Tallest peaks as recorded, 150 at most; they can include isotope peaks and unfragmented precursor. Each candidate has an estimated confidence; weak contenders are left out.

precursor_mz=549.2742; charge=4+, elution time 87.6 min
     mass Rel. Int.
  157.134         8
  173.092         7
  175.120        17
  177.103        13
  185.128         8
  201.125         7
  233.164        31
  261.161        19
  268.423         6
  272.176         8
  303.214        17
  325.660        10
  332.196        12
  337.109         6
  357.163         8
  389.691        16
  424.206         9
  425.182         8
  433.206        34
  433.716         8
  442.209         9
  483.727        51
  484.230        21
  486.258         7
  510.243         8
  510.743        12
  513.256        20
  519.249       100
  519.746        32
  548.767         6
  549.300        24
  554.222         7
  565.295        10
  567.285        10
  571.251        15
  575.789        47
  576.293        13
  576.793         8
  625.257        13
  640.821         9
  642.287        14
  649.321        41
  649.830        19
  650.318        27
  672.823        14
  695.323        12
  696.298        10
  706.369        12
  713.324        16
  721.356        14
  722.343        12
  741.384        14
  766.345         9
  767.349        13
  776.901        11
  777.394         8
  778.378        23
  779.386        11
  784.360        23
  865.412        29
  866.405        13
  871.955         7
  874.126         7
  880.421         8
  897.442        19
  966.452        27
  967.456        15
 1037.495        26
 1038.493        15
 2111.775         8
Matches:
#1 AAGAGNEAAALFLATSGAHANH(+15.99)R 70%
Neutral mass: 2193.068 Da
Annotated peaks:
- 157.134: int(AL-CO)
- 173.092: int(AT)
- 175.120: y1
- 185.128: int(AL)
- 233.164: int(LF-CO)
- 261.161: int(LF)
- 325.660: y5 2+
- 332.196: int(ALF)
- 389.691: y7 2+
- 424.206: y8-H2O 2+
- 425.182: b6-NH3
- 433.206: y8 2+
- 442.209: b6
- 483.727: y9 2+
- 484.230: y9 2+ iso1
- 510.243: y10-H2O 2+
- 510.743: y10-NH3 2+
- 513.256: y4
- 519.249: y10 2+
- 519.746: y10 2+ iso1
- 554.222: b7-NH3
- 567.285: y11-NH3 2+
- 571.251: b7
- 575.789: y11 2+
- 576.293: y11 2+ iso1
- 576.793: y11 2+ iso2
- 625.257: b8-NH3
- 640.821: y12-NH3 2+
- 642.287: b8
- 649.321: y12 2+
- 695.323: b9-H2O
- 696.298: b9-NH3
- 713.324: b9
- 721.356: y6
- 741.384: y14 2+
- 766.345: b10-H2O
- 767.349: b10-NH3
- 776.901: y15 2+
- 778.378: y7
- 779.386: y7 iso1
- 784.360: b10
- 865.412: y8
- 880.421: b11-NH3
- 897.442: b11
- 966.452: y9
- 967.456: y9 iso1
- 1037.495: y10
- 1038.493: y10 iso1

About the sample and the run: Sample origin: Mus musculus. Enzyme: trypsin. Precursors were fragmented using HCD; instrument: Orbitrap Exploris 480.